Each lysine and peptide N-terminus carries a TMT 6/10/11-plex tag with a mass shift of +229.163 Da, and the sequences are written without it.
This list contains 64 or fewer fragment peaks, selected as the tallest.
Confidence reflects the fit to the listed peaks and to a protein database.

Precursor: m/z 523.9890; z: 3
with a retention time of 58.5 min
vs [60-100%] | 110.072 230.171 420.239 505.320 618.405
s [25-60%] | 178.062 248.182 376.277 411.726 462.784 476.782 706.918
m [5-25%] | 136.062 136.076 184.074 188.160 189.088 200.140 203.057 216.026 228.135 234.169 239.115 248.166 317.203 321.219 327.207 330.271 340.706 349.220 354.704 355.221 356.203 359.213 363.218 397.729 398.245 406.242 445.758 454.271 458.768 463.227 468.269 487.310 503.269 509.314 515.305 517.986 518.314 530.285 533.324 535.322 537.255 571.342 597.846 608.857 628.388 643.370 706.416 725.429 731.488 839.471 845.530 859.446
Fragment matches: 376.277 (y1 +K), 505.320 (y2 +E), 618.405 (y3 +I), 731.488 (y4 +I), 845.530 (y5 +N), 725.429 (b4), 363.218 (b4 2+), 839.471 (b5 +N), 420.239 (b5 2+), 476.782 (b6 2+ +I), 533.324 (b7 2+ +I), 597.846 (b8 2+ +E), 487.310 (y2-H2O), 571.342 (b3-NH3), 354.704 (b4-NH3 2+), 411.726 (b5-NH3 2+), 468.269 (b6-NH3 2+), 517.986 (prec-H2O 3+), 518.314 (prec-NH3 3+), 200.140 (int NI-CO), 228.135 (int NI), 239.115 (int TH), 110.072 (immonium H), 230.171 (intact tag)
First choice: RTTHNIIEK
Estimated confidence: 99%
Modifications: only the fixed ones
Formula: C63[13C]8H122N18[15N]2O19
Calculated monoisotopic mass: 1568.9404 Da
Intensity explained: 59%
Backbone bonds with an ion: 5 of 8
Protein: Sterol regulatory element-binding protein 2 (SREBF2, Q12772)
Location: 332-340
Species: Homo sapiens
Measured neutral mass: 1568.945 Da
Residues the ladder does not order: R1-H4

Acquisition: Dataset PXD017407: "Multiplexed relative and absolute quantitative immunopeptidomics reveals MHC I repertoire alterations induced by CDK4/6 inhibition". The sample is from Homo sapiens. Conditions of this sample: strain: SK-MEL-28; material: cultured cells; extract: MHC class I immunoprecipitated peptides. The digesting enzyme was trypsin. Instrument: Q Exactive HF, HCD.